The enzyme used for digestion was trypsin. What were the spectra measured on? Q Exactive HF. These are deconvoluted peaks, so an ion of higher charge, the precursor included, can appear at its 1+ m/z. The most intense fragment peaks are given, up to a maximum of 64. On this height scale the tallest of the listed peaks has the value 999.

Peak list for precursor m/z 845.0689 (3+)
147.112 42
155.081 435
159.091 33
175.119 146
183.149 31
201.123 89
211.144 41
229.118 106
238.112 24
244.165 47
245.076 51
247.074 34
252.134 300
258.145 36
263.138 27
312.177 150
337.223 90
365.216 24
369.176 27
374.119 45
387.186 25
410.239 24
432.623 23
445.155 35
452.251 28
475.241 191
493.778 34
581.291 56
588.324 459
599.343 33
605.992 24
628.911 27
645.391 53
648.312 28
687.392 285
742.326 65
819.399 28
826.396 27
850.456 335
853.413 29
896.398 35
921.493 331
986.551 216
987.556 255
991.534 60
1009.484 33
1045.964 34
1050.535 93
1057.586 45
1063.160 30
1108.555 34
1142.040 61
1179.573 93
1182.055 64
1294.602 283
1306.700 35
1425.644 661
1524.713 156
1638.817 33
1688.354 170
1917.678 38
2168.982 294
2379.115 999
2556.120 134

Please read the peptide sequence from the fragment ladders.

A neutral mass of 2532.185 Da follows from the precursor at m/z 845.0689 with charge 3+.

y series read C-terminus first; origin at water plus a proton (19.018):
y1 175.119: +156.101 = R
y2 312.177: +137.058 = H
y3 475.241: +163.064 = Y
y4 588.324: +113.083 = L/I
y5 687.392: +99.068 = V
y6 850.456: +163.064 = Y
y7 921.493: +71.037 = A
y8 1050.535: +129.042 = E
y9 1179.573: +129.038 = E
y10 1294.602: +115.029 = D
y11 1425.644: +131.042 = M
y12 1524.713: +99.069 = V
y? 2168.982: +644.269 = an unresolved gap
y? 2379.115: +210.133 = perhaps L/I + P (order unknown)
From the final y ion to the whole peptide (MH+): 154.08 = perhaps G + P (order unknown)

From the N-terminus, the b series, with one proton (1.007) as its origin:
b2 155.081: +154.074 = perhaps G + P (order unknown)
b3 252.134: +97.053 = P
b4 365.216: +113.082 = L/I
b5 452.251: +87.035 = S
b6 581.291: +129.040 = E
b? 896.398: +315.107 = perhaps E + W (order unknown)
b? 1009.484: +113.086 = L/I
b? 1108.555: +99.071 = V

These singly charged ions give only part of the sequence: (154.074 Da)PLSE(315.107 Da)LVMDEEAYVLYHR. Read L as L or I.

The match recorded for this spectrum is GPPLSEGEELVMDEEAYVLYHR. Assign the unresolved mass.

154.074 Da is GP, whose residues add up to 154.074.
315.107 Da is GEE, whose residues add up to 315.107.
The peptide's calculated mass is 2532.184 Da.

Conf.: 0.99
Peaks accounted for: 155.081 (b_2), 175.119 (y_1), 183.149 (internal PL-CO), 201.123 (internal LS), 211.144 (internal PL), 245.076 (internal DE), 247.074 (internal MD), 252.134 (b_3), 263.138 (internal YV), 312.177 (y_2), 337.223 (a_4), 365.216 (b_4), 374.119 (internal DEE), 387.186 (internal LSEG), 445.155 (internal EGEE), 452.251 (b_5), 475.241 (y_3), 581.291 (b_6), 588.324 (y_4), 687.392 (y_5), 819.399 (y_13 2+), 850.456 (y_6), 896.398 (b_9), 921.493 (y_7), 1009.484 (b_10), 1050.535 (y_8), 1108.555 (b_11), 1179.573 (y_9), 1294.602 (y_10), 1425.644 (y_11), 1524.713 (y_12), 2168.982 (y_18), 2379.115 (y_20)